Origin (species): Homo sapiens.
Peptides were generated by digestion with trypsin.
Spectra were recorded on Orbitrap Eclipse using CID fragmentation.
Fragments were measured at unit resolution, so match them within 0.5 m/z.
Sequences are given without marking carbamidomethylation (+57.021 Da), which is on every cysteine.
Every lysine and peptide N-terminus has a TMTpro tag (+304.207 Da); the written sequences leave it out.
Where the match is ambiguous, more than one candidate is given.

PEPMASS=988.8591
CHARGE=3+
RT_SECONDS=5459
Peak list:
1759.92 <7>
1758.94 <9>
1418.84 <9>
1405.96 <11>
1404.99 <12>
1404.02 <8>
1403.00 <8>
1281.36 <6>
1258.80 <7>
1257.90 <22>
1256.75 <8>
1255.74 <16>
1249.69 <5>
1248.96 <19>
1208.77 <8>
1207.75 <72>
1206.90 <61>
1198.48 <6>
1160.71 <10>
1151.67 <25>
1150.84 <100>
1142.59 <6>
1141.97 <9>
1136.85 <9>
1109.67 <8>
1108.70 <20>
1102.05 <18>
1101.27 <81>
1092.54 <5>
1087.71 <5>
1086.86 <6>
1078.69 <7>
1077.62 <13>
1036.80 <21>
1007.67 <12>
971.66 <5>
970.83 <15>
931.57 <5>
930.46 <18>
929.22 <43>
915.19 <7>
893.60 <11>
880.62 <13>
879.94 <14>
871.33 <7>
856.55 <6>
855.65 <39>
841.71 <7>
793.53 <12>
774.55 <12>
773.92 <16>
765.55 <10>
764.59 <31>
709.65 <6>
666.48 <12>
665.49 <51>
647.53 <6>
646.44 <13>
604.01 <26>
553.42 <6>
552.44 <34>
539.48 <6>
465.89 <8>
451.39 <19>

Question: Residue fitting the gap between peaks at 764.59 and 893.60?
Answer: The step is 129.01; glutamate (E) has residue mass 129.04 and matches it.

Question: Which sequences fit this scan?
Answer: VLEFHFEPNEYFTNEVLTK, very high, 99%

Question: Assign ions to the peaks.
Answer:
451.39 y1
465.89 b5 2+
539.48 b6 2+
552.44 y2
553.42 y2 iso1
604.01 b7 2+
646.44 b3
665.49 y3
666.48 y3 iso1
709.65 b9 2+
764.59 y4
765.55 y4 iso1
773.92 b10 2+ or y16 3+
774.55 y10 2+
793.53 b4
855.65 b11 2+
879.94 y12 2+
893.60 y5
929.22 b12 2+
1007.67 y6
1036.80 b14 2+
1077.62 b6
1078.69 b6 iso1
1086.86 y15 2+
1101.27 b15 2+
1108.70 y7
1109.67 y7 iso1
1150.84 b16 2+
1206.90 b17 2+
1255.74 y8
1256.75 y8 iso1
1257.90 b18 2+
1281.36 y18 2+
1418.84 y9
1758.94 y12
1759.92 y12 iso1

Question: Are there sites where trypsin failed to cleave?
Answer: None.

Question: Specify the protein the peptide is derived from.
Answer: Nucleosome assembly protein 1-like 1 (NAP1L1, P55209), residues 213 to 231.